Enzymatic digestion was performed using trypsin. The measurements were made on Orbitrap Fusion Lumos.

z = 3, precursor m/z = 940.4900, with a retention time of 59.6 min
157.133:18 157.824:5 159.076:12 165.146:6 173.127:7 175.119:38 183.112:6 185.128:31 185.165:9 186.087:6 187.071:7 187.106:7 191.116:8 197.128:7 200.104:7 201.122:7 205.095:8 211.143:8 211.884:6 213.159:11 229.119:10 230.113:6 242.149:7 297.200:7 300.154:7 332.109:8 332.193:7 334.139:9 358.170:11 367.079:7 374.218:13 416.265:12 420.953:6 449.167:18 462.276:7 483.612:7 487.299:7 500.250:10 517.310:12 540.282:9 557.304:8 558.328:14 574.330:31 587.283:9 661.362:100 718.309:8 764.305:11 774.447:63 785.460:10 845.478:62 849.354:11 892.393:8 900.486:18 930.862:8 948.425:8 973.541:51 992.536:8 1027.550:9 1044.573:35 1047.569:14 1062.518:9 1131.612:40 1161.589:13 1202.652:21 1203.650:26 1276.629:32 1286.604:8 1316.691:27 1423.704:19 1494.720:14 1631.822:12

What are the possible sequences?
{"LAFGEDSEVIKNSLNASAQAISGTGALR": 0.99}

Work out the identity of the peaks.
mz,ion
157.133,a2
159.076,int(AS)
173.127,int(SL-CO)
175.119,y1
183.112,int(SL-H2O)
185.128,b2
185.165,int(VI-CO)
186.087,int(NA)
187.071,int(GE)
200.104,int(AQ)
201.122,int(SL)
205.095,int(FG)
213.159,int(VI)
229.119,int(EV)
230.113,int(ASA)
242.149,int(GAL)
332.109,int(EDS)
332.193,b3
334.139,int(FGE)
358.170,int(ASAQ)
416.265,y4
449.167,int(FGED)
500.250,b5-H2O
517.310,y5
557.304,y6-NH3
574.330,y6
661.362,y7
774.447,y8
845.478,y9
849.354,b8
948.425,b9
973.541,y10
1027.550,y11-NH3
1044.573,y11
1131.612,y12
1202.652,y13
1203.650,y13 M+1
1286.604,b12-NH3
1316.691,y14

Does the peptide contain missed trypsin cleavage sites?
Missed cleavages: 1; C-terminal to K11.

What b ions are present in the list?
b2, b3, b8 and b9.

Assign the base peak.
The ion at m/z 661.362 is y7, corresponding to the last 7 residues (SGTGALR), charge 1+.

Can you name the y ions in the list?
y1, y4, y5, y6, y7, y8, y9, y10, y11, y12, y13 and y14.